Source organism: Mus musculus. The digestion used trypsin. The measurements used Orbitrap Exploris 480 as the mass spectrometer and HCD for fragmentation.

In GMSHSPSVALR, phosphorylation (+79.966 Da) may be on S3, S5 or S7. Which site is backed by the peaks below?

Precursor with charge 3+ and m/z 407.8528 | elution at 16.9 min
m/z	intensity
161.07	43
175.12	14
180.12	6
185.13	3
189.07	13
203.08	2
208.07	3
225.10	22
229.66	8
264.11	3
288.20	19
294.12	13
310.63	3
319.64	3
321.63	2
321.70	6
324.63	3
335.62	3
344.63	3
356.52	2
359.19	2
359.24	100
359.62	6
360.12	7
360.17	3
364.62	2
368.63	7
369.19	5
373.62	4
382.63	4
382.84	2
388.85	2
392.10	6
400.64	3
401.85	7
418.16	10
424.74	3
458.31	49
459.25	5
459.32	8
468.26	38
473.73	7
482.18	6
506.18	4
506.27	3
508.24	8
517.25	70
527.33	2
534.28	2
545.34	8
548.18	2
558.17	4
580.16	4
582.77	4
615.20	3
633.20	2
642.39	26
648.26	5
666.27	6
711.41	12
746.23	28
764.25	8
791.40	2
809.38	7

The modified residue is S5: GMSHS(ph)PSVALR. The observation of y8++ at 473.73 and y7+ at 809.38 is consistent with S5 and inconsistent with S3. There is a fit between y6++ at 321.70, y5+ at 545.34 and y6+ at 642.39 and S5, and none between y6++ at 321.70, y5+ at 545.34 and y6+ at 642.39 and S7.

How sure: 99%
Assignments:
m/z 161.07: a2+
m/z 175.12: y1+
m/z 180.12: y3++
m/z 185.13: AL internal
m/z 189.07: b2+
m/z 225.10: SH internal
m/z 229.66: y4++
m/z 288.20: y2+
m/z 321.70: y6++
m/z 359.24: y3+
m/z 373.62: b7-H2O++
m/z 382.63: b7++
m/z 388.85: y10+++
m/z 392.10: SHS(ph) internal
m/z 401.85: parent-H2O+++
m/z 424.74: y8-H3PO4++
m/z 458.31: y4+
m/z 468.26: y9-H3PO4++
m/z 473.73: y8++
m/z 482.18: b5-H3PO4+
m/z 508.24: y9-H2O++
m/z 517.25: y9++
m/z 527.33: y5-H2O+
m/z 545.34: y5+
m/z 580.16: b5+
m/z 582.77: y10++
m/z 642.39: y6+
m/z 666.27: b7-H3PO4+
m/z 711.41: y7-H3PO4+
m/z 746.23: b7-H2O+
m/z 764.25: b7+
m/z 809.38: y7+